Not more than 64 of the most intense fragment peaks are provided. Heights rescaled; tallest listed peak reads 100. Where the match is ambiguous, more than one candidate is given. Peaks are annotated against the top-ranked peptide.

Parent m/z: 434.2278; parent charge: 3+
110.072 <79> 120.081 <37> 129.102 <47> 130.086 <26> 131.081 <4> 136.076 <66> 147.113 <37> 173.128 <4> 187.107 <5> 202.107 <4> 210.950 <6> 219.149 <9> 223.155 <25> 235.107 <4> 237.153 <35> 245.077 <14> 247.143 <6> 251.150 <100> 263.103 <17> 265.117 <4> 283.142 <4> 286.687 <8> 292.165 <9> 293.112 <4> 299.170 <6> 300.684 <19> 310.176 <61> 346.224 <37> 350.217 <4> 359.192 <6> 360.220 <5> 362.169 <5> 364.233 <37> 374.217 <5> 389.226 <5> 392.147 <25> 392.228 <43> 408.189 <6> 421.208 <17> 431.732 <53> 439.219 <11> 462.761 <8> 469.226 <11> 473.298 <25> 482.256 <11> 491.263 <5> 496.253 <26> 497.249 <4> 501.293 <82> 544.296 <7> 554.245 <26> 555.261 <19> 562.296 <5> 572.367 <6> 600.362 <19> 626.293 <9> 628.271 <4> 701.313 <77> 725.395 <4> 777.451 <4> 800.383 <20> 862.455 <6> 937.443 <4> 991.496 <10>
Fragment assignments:
y1	147.113
y2	310.176
y3	439.219
y4	554.245
y5	701.313
y6	800.383
y7	937.443
y7 2+	469.226
b2	251.150
b3	364.233
b4	501.293
b5	600.362
b5 2+	300.684
b6 2+	374.217
b7	862.455
b7 2+	431.732
b8	991.496
b8 2+	496.253
y1-H2O	129.102
y1-NH3	130.086
y2-H2O	292.165
y3-H2O	421.208
b3-H2O	346.224
a2	223.155
a4	473.298
a5	572.367
int(VF-CO)	219.149
int(FD-CO)	235.107
int(DE)	245.077
int(VF)	247.143
int(FD)	263.103
int(EY-CO)	265.117
int(EY)	293.112
int(LHV)	350.217
int(VFD)	362.169
int(FDE)	392.147
Imm-H	110.072
Imm-F	120.081
Imm-Y	136.076
Hits:
1. HLLHVFDEYK: 99%
Elemental formula: C62H89N15O16; Mass error: +0.3 ppm; Explained intensity: 83%; Taxon: Homo sapiens; Order not shown by the fragments: H1-L2

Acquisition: Sample from Homo sapiens. The experiment used HCD for fragmentation.